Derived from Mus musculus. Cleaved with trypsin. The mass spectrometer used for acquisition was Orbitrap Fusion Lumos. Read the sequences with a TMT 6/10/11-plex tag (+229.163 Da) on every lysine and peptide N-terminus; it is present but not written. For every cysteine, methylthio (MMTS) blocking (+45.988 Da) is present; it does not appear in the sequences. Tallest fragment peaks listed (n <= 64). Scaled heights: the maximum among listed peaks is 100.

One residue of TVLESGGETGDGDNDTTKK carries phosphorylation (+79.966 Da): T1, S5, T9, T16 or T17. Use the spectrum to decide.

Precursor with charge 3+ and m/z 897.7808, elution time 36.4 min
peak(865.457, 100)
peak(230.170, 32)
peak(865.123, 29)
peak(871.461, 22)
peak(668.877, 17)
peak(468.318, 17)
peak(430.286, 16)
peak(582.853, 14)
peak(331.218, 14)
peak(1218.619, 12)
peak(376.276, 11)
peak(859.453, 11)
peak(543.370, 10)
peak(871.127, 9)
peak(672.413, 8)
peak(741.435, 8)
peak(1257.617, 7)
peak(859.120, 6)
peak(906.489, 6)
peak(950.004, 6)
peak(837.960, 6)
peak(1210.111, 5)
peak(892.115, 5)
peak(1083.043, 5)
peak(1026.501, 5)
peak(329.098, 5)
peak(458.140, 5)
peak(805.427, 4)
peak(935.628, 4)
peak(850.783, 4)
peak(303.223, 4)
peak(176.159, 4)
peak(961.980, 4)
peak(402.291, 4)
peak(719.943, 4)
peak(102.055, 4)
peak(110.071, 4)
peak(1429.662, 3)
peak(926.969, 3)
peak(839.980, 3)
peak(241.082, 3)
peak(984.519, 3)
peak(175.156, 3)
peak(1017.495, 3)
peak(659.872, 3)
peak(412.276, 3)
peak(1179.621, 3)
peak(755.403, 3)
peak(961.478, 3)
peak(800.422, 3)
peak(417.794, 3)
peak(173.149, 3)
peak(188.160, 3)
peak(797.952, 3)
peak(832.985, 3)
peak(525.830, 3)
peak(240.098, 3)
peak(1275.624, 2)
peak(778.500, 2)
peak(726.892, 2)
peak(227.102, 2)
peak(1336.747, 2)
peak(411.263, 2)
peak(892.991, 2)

A fit to b1 at 331.218, b2 at 430.286 and b3 at 543.370 is obtained with S5 and not with T1. Ion(s) y11^2 at 805.427 and y14^2 at 926.969: match for S5, no match for T9. There is a fit between y4^2 at 468.318, y6^2 at 582.853 and y8^2 at 668.877 and S5, and none between y4^2 at 468.318, y6^2 at 582.853 and y8^2 at 668.877 and T16. S5 carries the modification: TVLES[Phospho]GGETGDGDNDTTKK.

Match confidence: 99%
Assignments:
  102.055 imm(E)
  230.170 intact tag
  303.223 a1
  331.218 b1
  376.276 y1
  402.291 a2
  412.276 b2-H2O
  417.794 y3^2
  430.286 b2
  468.318 y4^2
  525.830 y5^2
  543.370 b3
  582.853 y6^2
  659.872 y8-H2O^2
  668.877 y8^2
  672.413 b4
  741.435 b5-H3PO4
  805.427 y11^2
  865.123 parent-H3PO4^3
  892.115 parent-NH3^3
  926.969 y14^2
  935.628 y4
  961.478 y15-H3PO4^2
  961.980 y15-H3PO4^2 isotope
  984.519 b8-H3PO4
  1257.617 b11-H3PO4
  1336.747 y8
  1429.662 b13-H3PO4